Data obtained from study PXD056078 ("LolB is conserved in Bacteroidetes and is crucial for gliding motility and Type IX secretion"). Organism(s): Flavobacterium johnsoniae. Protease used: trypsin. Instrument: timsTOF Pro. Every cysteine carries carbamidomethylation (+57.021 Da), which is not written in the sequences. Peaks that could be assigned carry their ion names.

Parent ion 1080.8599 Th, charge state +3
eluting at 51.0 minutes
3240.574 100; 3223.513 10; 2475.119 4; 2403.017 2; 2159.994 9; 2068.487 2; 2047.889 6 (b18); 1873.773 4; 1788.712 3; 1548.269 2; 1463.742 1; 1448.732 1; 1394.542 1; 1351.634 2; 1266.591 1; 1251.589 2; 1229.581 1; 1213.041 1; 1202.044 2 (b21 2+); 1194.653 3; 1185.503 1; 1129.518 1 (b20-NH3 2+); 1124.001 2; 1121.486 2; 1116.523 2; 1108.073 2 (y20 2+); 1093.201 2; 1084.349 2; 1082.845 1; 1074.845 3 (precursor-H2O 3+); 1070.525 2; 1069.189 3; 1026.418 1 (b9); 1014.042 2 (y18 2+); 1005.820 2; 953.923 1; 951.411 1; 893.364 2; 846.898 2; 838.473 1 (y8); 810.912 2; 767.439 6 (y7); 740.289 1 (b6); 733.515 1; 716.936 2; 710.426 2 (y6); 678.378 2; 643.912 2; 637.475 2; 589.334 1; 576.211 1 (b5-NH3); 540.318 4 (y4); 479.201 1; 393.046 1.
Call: NNSNYFGTQTSDKENSFILNQAGAVFVFK
Confidence: very likely, 90%
Next best: nothing close
Modified residues: none; Monoisotopic mass: 3239.5524 Da; Precursor mass error: +1.7 ppm; Explained intensity: 15%; Taxon: Flavobacterium johnsoniae; Order not shown by the fragments: N1-F6, G7-Q9, T10-S11, D12-I18, L19-Q21, A24-V25, F26-K29